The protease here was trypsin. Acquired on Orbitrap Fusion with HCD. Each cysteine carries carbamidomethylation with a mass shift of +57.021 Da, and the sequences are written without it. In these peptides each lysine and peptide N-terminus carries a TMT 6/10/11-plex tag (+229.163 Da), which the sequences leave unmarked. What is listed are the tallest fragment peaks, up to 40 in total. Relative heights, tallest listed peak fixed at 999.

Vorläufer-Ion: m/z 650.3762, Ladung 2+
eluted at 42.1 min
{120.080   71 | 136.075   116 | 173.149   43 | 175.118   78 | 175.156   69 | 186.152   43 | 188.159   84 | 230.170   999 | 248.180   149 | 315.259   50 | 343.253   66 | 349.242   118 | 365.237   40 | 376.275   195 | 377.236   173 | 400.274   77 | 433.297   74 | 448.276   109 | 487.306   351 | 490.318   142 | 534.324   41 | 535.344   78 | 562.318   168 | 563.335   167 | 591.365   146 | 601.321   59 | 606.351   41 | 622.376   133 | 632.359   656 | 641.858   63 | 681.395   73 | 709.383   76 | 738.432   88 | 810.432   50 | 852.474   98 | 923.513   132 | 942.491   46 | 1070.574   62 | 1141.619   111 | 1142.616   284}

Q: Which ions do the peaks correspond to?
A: 376.275 -> y1 +K, 433.297 -> y2 +G, 490.318 -> y3 +G, 591.365 -> y4 +T, 738.432 -> y5 +F, 852.474 -> y6 +N, 923.513 -> y7 +A, 377.236 -> b1 +F, 448.276 -> b2 +A, 562.318 -> b3 +N, 709.383 -> b4 +F, 810.432 -> b5 +T, 349.242 -> a1, 534.324 -> a3, 681.395 -> a4, 641.858 -> precursor-NH3(2+), 120.080 -> F immonium, 230.170 -> cleaved tag

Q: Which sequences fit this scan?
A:
  FANFTGGK 0.99

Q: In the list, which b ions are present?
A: b1, b2, b3, b4 and b5.

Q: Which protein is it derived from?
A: Ubiquitin carboxyl-terminal hydrolase 42 (USP42, Q9H9J4), residues 320 to 327.